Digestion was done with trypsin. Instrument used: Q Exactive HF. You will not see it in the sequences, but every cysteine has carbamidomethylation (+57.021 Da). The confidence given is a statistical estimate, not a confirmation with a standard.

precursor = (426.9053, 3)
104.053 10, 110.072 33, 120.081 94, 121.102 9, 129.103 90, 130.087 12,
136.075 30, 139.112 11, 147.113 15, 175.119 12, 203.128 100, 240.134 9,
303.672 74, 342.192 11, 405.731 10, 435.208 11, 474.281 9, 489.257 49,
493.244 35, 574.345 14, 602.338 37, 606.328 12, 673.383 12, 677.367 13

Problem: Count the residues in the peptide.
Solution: A total of 11 residues.

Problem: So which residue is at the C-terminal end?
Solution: K, lysine.

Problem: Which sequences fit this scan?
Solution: RQGFLALMQSK 0.99

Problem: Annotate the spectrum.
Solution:
* 104.053 = imm M
* 120.081 = imm F
* 129.103 = y1-18
* 130.087 = y1-17
* 147.113 = y1
* 342.192 = b3
* 489.257 = b4
* 493.244 = y4
* 574.345 = a5
* 602.338 = b5
* 606.328 = y5
* 673.383 = b6
* 677.367 = y6